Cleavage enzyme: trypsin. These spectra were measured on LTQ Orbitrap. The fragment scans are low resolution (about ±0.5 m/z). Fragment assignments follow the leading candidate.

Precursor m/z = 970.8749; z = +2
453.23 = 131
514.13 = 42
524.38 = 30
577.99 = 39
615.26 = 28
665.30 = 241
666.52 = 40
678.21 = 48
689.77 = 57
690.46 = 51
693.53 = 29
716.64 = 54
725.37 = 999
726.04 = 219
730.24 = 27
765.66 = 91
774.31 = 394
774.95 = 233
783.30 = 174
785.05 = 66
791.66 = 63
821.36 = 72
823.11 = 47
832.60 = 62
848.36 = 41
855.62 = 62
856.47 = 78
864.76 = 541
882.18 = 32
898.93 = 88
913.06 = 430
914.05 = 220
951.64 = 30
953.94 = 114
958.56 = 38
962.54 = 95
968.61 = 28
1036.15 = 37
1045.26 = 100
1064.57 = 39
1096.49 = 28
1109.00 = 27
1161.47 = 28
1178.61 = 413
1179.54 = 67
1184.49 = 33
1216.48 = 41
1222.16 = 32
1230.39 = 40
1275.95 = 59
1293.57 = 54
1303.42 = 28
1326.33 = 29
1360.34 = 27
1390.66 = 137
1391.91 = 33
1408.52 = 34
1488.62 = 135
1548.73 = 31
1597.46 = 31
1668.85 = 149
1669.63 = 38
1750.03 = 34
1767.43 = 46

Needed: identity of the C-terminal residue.
Arginine (R)

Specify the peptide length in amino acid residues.
The peptide is 16 residues long.

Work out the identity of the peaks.
y3 453.23
y5 665.30
y8 1045.26
y10 1216.48
y13^2+ 774.31
y15^2+ 913.06
b6 725.37
b13 1488.62
y14-H3PO4^2+ 783.30
y15-H3PO4^2+ 864.76
b7-H2O 821.36
b11-H3PO4 1178.61
b13-H3PO4 1390.66
b15-H3PO4 1668.85
b11-H3PO4 isotope 1179.54

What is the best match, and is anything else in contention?
DYDAPYNGRGS(+79.97)PDYDR [near certain, 99%]